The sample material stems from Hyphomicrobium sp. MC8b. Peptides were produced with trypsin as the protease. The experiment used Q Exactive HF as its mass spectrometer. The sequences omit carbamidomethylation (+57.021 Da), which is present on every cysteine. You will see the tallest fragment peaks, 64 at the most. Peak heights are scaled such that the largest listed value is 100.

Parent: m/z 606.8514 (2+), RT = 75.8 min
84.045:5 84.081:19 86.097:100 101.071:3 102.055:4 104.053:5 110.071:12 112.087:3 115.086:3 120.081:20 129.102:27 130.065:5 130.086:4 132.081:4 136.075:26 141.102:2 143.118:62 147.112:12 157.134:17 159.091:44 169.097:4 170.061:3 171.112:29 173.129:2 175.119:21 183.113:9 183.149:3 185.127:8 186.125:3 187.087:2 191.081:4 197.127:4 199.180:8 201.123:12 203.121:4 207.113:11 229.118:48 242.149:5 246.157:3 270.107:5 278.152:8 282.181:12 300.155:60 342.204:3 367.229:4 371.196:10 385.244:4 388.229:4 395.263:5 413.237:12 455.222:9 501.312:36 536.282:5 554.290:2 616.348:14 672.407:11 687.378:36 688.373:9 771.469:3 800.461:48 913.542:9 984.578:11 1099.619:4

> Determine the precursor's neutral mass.
Taking the proton mass 1.00728 off the m/z and then multiplying by 2 gives 1211.688 Da.

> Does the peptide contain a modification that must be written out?
No, nothing to report.

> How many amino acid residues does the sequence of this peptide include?
A total of 12 residues.

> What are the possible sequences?
LDAIIADIAAAR, probability 99%

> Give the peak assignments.
86.097 [immonium L/I], 112.087 [immonium R-17], 157.134 [internal AI-28], 175.119 [y1], 185.127 [internal AI], 201.123 [a2], 229.118 [b2], 246.157 [y2], 300.155 [b3], 371.196 [y4-17], 385.244 [a4], 388.229 [y4], 413.237 [b4], 501.312 [y5], 616.348 [y6], 687.378 [y7], 800.461 [y8], 913.542 [y9], 984.578 [y10], 1099.619 [y11]

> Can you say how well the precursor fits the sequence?
Theory gives m/z 606.8510; the error is then +0.7 ppm.